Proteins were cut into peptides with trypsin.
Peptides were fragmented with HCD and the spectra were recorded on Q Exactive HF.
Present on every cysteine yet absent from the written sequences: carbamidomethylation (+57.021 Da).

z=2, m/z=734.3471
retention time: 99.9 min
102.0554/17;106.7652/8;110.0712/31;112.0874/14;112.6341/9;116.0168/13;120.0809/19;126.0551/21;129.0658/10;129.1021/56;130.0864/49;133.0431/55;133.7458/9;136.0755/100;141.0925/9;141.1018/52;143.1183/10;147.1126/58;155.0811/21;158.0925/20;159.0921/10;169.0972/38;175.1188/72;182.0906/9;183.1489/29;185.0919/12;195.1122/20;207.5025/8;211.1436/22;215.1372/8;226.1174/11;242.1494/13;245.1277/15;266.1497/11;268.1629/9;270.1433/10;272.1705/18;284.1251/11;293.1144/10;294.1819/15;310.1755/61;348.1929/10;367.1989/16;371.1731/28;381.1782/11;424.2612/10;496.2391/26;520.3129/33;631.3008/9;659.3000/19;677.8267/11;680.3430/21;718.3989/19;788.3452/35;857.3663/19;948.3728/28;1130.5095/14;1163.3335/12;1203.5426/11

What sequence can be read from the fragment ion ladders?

The 2+ precursor ion, m/z 734.3471, has neutral mass 1466.680 Da.

We read the y series from the C-terminus, starting from water plus a proton (19.018):
y1 147.1126: +128.0948 = K
y2 310.1755: +163.0629 = Y
y4 520.3129: +210.1374 = possibly L/I + P
y5 680.3430: +160.0301 = C(+57.02)
Delta (MH+ - last y): 787.34 = a gap, left open

b ladder, read from the N-terminal end, beginning with a proton (1.007):
b2 195.1122: +194.1049 = maybe P + P
b3 266.1497: +71.0375 = A
b4 367.1989: +101.0492 = T
b5 496.2391: +129.0402 = E
b6 659.3000: +163.0609 = Y
b7 788.3452: +129.0452 = E
b8 948.3728: +160.0276 = C(+57.02)

These singly charged ions give only part of the sequence: [194.1049]ATEYEC[210.1374]YK.

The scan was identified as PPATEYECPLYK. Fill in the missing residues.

PP weighs 194.106, for the gap of 194.1049.
PL weighs 210.137, for the gap of 210.1374.
Whole peptide: calculated 1466.675 Da, measured 1466.680.

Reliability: 99%
Fragment matches:
102.0554 imm E
129.1021 y1-18
130.0864 y1-17
133.0431 imm C(cam)
136.0755 imm Y
147.1126 y1
195.1122 b2
266.1497 b3
270.1433 int(PAT)
310.1755 y2
367.1989 b4
371.1731 int(CPL)
496.2391 b5
520.3129 y4
659.3000 b6
680.3430 y5
788.3452 b7
948.3728 b8